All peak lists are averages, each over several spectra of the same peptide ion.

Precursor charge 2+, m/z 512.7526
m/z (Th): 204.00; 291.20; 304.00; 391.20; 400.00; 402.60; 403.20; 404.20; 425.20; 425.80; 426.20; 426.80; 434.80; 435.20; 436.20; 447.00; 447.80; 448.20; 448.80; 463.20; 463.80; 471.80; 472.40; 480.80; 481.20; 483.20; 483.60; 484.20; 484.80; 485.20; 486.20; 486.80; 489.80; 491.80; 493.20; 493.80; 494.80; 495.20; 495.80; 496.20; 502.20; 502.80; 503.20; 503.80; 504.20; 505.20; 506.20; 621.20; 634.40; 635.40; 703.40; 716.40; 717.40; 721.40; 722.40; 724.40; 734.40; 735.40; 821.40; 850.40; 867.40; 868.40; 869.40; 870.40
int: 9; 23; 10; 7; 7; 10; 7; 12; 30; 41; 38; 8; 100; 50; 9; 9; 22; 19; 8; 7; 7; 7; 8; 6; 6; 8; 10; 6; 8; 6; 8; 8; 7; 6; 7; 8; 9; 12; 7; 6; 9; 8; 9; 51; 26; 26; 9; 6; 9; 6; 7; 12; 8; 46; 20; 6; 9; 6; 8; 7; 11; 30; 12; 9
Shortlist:
  GVM(+15.99)SETISGK, 0.99
PTMs: oxidation on M3 | Monoisotopic mass: 1023.4907 Da | Share of listed intensity explained: 50%
Assignments: y8²⁺ at 434.80 | parent-H2O²⁺ at 503.80 | y7 at 721.40 | y8-H2O²⁺ at 425.80 | y8 at 868.40 | y5 at 505.20 | y3 at 291.20 | y7 iso1 at 722.40 | y8 iso1 at 869.40 | y4 at 404.20 | b7-H2O at 716.40 | b3 at 304.00 | b7 at 734.40 | y5 iso1 at 506.20 | y6 at 634.40 | y2 at 204.00 | b5-H2O at 502.20 | b8 at 821.40 | b4 at 391.20 | y7-H2O at 703.40 | b6 at 621.20 | b7 iso1 at 735.40

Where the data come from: The sample derives from Danio rerio. The fragmentation method was CID. Fragment masses are of low resolution, good to about 0.5 m/z.